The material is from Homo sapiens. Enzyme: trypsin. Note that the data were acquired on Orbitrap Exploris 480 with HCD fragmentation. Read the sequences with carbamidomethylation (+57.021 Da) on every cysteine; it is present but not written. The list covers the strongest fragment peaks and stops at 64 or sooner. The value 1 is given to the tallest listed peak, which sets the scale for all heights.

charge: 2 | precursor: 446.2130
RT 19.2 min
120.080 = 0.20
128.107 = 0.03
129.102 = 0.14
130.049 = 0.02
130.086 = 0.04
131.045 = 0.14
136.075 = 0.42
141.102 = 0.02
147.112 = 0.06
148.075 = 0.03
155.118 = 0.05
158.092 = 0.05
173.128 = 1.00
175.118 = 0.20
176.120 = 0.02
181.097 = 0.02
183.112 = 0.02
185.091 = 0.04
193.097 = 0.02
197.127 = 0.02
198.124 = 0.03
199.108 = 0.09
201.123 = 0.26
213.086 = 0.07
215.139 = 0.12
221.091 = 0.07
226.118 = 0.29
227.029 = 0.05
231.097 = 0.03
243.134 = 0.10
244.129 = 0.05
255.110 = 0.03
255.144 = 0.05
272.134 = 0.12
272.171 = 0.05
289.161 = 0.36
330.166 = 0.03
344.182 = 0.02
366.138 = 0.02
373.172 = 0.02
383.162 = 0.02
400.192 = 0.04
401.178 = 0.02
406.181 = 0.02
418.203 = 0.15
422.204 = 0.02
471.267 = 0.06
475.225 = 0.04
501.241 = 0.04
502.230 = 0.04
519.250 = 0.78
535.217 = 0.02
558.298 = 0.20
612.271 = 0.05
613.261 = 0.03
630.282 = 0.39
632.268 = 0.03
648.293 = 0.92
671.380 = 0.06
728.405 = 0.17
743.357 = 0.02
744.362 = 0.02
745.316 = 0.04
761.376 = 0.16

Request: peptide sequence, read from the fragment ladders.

The precursor, m/z 446.2130 with charge state 2+, has neutral mass 890.411 Da.

y ladder from the C-terminus, baseline water + proton = 19.018:
y1 175.118: +156.100 = R
y2 289.161: +114.043 = N
y3 418.203: +129.042 = E
y4 519.250: +101.047 = T
y5 648.293: +129.043 = E
y6 761.376: +113.083 = L/I
Gap from the last y ion to MH+: 130.04 = S with the terminal +43.01

b ions, from the N-terminus, starting at a proton (1.007):
b1 131.045: +130.038 = S with the terminal +43.01
b2 244.129: +113.084 = L/I
b3 373.172: +129.043 = E

The peptide matched here is (carb)-SLETENR; its mass is calculated as 890.409 Da. The masses do not tell L from I, so that choice is not read from the ladders.

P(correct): 0.90
Annotation:
y5 648.293
y4 519.250
y5-H2O 630.282
y2 289.161
b2-H2O 226.118
y1 175.118
y6 761.376
y3 418.203
b1 131.045
internal LE-CO 215.139
y2-NH3 272.134
internal LE 243.134
internal ET-H2O 213.086
b2 244.129
y1-NH3 158.092
y4-H2O 501.241
y3-H2O 400.192
y4-NH3 502.230
internal ET 231.097
y3-NH3 401.178
b3 373.172
internal LET 344.182
y1 isotope 176.120